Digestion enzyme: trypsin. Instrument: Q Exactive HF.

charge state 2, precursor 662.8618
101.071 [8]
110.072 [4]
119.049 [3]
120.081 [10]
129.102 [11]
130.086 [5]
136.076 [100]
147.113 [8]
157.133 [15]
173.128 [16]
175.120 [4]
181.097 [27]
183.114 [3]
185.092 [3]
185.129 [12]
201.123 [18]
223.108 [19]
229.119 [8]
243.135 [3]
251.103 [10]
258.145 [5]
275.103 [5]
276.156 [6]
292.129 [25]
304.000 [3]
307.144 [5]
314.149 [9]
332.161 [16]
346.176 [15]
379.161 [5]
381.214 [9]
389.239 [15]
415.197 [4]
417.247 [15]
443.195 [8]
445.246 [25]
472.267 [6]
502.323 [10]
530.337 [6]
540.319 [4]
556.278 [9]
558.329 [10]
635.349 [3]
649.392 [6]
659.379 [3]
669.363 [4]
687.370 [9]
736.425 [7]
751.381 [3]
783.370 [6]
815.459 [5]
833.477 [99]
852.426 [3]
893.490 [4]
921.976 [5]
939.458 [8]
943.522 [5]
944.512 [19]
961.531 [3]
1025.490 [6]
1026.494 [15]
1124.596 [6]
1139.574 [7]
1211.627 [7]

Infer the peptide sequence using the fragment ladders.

Neutral mass 1323.709 Da (precursor m/z 662.8618, 2+).

From a start of water plus a proton (19.018), the y ions read from the C-terminal end:
y1 147.113: +128.095 = K
y2 276.156: +129.043 = E
y3 389.239: +113.083 = L/I
y4 502.323: +113.084 = L/I
y5 649.392: +147.069 = F
y6 736.425: +87.033 = S
y7 833.477: +97.052 = P
y8 961.531: +128.054 = Q
y9 1124.596: +163.065 = Y
y10 1211.627: +87.031 = S
MH+ - last y ion: 113.09 = L/I

Record: peptide LSYQPSFLLEK, matched; mass 1323.707 Da, calculated. Caveat: nothing in these steps tells L from I.

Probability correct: 99%
Annotation:
immonium Y: 136.076
y7: 833.477
int(YQ): 292.129
int(PSFL): 445.246
y8-NH3: 944.512
int(SY-CO): 223.108
b2: 201.123
int(PSF): 332.161
a2: 173.128
y3: 389.239
b3-H2O: 346.176
y1-H2O: 129.102
int(PSFLL): 558.329
immonium F: 120.081
y4: 502.323
int(SY): 251.103
int(PSF-H2O): 314.149
int(PSFLLE): 687.370
immonium Q: 101.071
y1: 147.113
y6: 736.425
y10: 1211.627
y5: 649.392
y2: 276.156
y8-H2O²⁺: 472.267
y9: 1124.596
y2-H2O: 258.145
int(SYQ): 379.161
y7-H2O: 815.459
y8-H2O: 943.522
y1-NH3: 130.086
b2-H2O: 183.114
int(PS): 185.092
y8: 961.531
int(LE): 243.135